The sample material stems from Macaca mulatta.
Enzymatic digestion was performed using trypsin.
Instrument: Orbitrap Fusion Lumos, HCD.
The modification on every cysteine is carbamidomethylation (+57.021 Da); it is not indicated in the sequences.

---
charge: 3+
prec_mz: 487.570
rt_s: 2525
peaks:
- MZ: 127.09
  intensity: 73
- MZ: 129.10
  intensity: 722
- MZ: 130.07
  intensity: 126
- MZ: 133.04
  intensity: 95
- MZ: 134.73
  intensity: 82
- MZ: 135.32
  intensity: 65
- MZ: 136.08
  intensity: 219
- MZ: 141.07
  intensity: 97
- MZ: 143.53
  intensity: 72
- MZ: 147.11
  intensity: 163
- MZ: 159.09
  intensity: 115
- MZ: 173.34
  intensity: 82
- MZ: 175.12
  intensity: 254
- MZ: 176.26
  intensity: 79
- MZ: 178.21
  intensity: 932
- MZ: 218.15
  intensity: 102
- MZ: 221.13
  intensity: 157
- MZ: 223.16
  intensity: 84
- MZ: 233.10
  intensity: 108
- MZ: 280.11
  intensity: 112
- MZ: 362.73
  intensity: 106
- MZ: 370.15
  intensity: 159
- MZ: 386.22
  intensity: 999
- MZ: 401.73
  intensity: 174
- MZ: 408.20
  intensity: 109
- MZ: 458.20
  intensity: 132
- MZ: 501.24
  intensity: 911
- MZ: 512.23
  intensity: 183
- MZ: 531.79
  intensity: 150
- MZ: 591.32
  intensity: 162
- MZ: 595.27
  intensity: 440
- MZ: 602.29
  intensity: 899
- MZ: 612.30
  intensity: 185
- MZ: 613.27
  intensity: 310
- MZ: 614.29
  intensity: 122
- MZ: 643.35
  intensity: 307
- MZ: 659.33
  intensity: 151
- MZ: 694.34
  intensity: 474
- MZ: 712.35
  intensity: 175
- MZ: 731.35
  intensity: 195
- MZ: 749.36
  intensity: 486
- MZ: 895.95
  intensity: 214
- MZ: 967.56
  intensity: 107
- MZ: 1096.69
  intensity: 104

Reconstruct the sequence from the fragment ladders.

The 3+ precursor at m/z 487.570 corresponds to a neutral mass of 1459.688 Da.

The y series is read from the C-terminus and starts from water plus a proton (19.018):
y1 175.12: +156.10 = R
y ion 386.22: +211.10 = a gap, perhaps N + P
y ion 501.24: +115.02 = D
y ion 602.29: +101.05 = T
y ion 749.36: +147.07 = F
Remainder from the last y ion to MH+: 711.34 = a gap, not read here

b-ion series, N-terminus onward, starting at 1.007 (a proton):
b2 233.10: +232.09 = a gap, perhaps M + T
b3 370.15: +137.05 = H
b5 512.23: +142.08 = tentatively A + A
b6 613.27: +101.04 = T
b7 712.35: +99.08 = V

Sequence with mass gaps: [gap 232.09]H[gap 142.08]TVFTD[gap 211.10]R.

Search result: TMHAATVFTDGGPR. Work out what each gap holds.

TM accounts for the 232.09 gap (calc. 232.088).
AA accounts for the 142.08 gap (calc. 142.074).
GGP accounts for the 211.10 gap (calc. 211.096).
Whole peptide: calculated 1459.688 Da, measured 1459.688.

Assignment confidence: very strong
What each peak is:
175.12,y1
386.22,y4
501.24,y5
602.29,y6
749.36,y7
233.10,b2
370.15,b3
512.23,b5
613.27,b6
712.35,b7
595.27,b12 2+
731.35,y7-H2O
694.34,b7-H2O